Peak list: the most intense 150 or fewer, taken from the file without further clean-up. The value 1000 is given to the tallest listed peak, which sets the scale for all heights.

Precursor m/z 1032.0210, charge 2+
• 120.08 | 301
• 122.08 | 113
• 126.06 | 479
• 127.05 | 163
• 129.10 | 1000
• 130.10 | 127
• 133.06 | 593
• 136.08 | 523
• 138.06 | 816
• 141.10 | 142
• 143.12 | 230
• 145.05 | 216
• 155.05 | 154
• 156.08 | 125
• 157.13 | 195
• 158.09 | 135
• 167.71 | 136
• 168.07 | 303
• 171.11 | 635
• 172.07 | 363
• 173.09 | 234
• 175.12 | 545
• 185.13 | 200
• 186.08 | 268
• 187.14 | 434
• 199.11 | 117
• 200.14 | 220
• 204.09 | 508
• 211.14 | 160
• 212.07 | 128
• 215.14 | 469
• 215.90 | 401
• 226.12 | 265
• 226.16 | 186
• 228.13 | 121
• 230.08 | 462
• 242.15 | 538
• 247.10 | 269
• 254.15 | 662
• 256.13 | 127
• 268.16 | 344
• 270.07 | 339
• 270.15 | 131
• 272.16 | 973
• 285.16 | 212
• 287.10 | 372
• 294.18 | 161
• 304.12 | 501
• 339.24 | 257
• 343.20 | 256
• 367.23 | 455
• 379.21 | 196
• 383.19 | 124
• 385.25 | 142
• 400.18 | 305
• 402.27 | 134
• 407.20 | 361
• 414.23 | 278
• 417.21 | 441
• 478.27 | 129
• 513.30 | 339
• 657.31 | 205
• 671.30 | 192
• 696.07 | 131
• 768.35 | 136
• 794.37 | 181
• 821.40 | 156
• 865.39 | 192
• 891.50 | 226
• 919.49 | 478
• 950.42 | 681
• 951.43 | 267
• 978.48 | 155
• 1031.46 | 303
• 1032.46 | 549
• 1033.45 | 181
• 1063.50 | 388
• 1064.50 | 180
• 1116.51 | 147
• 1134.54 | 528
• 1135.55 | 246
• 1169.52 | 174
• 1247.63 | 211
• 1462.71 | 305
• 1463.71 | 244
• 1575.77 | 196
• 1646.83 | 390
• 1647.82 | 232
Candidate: VATLQPTAHPTSEELAIGNN 0.99
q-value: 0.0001 | Observed mass: 2062.027 Da | Peptide ends: one end was not made by the enzyme
Annotated peaks:
  133.06 y1
  143.12 a2
  171.11 b2
  230.08 y2-NH3
  242.15 internal-AIG
  247.10 y2
  254.15 b3-H2O
  270.15 internal-PTA
  272.16 b3
  285.16 internal-IGN
  287.10 y3-NH3
  304.12 y3
  343.20 internal-TLQ
  367.23 b4-H2O
  385.25 b4
  400.18 y4-NH3
  407.20 internal-PTAH
  414.23 internal-ATLQ
  417.21 y4
  513.30 b5
  657.31 internal-PTSEEL
  919.49 b9
  1462.71 b14
  1463.71 b14 isotope
  1575.77 b15
  1646.83 b16
  1647.82 b16 isotope

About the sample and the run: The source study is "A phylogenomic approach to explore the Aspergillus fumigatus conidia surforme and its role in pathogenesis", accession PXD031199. The sample: material: conidial surface peptides (trypsin shaving); medium: potato dextrose agar. Enzyme: trypsin. Acquisition instrument: Q Exactive HF.